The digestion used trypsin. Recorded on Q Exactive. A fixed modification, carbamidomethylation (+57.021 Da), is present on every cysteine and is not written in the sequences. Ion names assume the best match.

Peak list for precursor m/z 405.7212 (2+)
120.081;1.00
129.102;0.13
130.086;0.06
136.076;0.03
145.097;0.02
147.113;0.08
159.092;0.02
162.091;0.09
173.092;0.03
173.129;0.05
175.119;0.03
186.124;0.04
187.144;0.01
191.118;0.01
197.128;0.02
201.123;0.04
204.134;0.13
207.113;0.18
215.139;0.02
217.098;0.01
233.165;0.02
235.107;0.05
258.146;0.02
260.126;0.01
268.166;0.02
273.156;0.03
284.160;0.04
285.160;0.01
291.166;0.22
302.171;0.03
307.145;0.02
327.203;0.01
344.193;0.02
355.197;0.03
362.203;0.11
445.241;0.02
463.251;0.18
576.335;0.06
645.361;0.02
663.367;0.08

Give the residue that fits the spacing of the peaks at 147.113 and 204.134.
They sit 57.021 apart, and that matches glycine (G) (residue mass 57.021).

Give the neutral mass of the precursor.
809.428 Da; that is (m/z − 1.00728) times 2.

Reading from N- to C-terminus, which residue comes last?
Lysine, symbol K.

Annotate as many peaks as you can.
[(147.113, "y1 +K"), (204.134, "y2 +G"), (291.166, "y3 +S"), (362.203, "y4 +A"), (463.251, "y5 +T"), (576.335, "y6 +I"), (663.367, "y7 +S"), (235.107, "b2 +FS"), (129.102, "y1-H2O"), (130.086, "y1-NH3"), (186.124, "y2-H2O"), (273.156, "y3-H2O"), (344.193, "y4-H2O"), (173.092, "y4-NH3(2+)"), (445.241, "y5-H2O"), (645.361, "y7-H2O"), (217.098, "b2-H2O"), (207.113, "a2"), (173.129, "SI-CO internal"), (187.144, "IT-CO internal"), (197.128, "IT-H2O internal"), (201.123, "SI internal"), (215.139, "IT internal"), (260.126, "TAS internal"), (284.160, "SIT-H2O internal"), (302.171, "SIT internal"), (120.081, "Imm-F")]

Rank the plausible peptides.
FSITASGK
How sure: 99%
Lower-ranked matches: none